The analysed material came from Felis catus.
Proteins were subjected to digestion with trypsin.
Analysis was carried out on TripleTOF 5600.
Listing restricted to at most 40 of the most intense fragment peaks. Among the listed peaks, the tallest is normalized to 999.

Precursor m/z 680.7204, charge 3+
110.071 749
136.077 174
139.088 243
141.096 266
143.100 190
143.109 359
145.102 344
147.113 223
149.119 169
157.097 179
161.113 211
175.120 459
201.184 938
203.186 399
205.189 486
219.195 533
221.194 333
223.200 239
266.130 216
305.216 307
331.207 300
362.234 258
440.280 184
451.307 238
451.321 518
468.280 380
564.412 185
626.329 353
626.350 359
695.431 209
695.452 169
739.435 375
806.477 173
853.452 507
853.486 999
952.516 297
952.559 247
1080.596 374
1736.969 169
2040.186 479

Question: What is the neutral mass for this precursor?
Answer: Subtract 1.00728 from the m/z and multiply the result by 3: 2039.139 Da.

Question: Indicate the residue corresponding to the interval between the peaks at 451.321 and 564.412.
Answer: The gap comes to 113.091. The residue that fits is leucine or isoleucine (L/I), residue mass 113.084.

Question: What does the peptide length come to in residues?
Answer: It contains 12 residues.

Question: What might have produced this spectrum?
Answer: [+304.2054]-YSALNVQHQMLK[+304.2054] (99%)

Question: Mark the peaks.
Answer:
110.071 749 H immonium
136.077 174 Y immonium
139.088 243 none
141.096 266 none
143.100 190 none
143.109 359 none
145.102 344 none
147.113 223 none
149.119 169 none
157.097 179 none
161.113 211 none
175.120 459 none
201.184 938 none
203.186 399 none
205.189 486 none
219.195 533 none
221.194 333 none
223.200 239 none
266.130 216 none
305.216 307 intact tag
331.207 300 none
362.234 258 none
440.280 184 a1
451.307 238 none
451.321 518 y1
468.280 380 b1
564.412 185 y2
626.329 353 none
626.350 359 b3
695.431 209 none
695.452 169 y3
739.435 375 b4
806.477 173 y4-NH3
853.452 507 none
853.486 999 b5
952.516 297 none
952.559 247 b6
1080.596 374 b7
1736.969 169 none
2040.186 479 none

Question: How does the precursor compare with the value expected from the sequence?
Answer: Expected m/z 680.7222; deviation -2.6 ppm.

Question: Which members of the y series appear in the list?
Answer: y1, y2 and y3.

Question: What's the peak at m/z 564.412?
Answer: Identity of m/z 564.412: y2 - the last 2 residues (LK), charge 1+.

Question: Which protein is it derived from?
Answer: Golgi integral membrane protein 4 (GOLIM4, A0ABI7WVR2), residues 111 to 122.